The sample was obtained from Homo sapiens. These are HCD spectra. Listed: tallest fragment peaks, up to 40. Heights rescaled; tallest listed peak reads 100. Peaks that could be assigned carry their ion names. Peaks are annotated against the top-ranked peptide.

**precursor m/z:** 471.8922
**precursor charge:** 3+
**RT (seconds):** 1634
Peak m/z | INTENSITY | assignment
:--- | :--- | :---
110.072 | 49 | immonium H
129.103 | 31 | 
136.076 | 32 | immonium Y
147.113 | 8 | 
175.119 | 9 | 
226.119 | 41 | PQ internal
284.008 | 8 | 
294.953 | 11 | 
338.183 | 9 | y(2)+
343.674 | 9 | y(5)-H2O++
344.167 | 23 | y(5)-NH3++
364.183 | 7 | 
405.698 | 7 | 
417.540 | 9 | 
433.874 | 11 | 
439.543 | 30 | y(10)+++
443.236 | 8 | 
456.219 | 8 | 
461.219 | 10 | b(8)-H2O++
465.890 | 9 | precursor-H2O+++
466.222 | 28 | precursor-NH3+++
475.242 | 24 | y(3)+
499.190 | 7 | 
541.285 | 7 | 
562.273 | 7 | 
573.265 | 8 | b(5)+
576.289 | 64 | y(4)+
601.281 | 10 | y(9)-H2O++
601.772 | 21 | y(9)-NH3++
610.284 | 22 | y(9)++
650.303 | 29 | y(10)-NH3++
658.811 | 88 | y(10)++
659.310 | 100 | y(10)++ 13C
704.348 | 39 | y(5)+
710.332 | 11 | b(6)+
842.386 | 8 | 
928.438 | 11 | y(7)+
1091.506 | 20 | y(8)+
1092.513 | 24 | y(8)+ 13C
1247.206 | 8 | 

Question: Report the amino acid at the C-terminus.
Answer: Tyrosine [Y].

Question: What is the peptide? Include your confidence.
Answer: PPQYSHQTHRY
How sure: high
Other candidates: n/a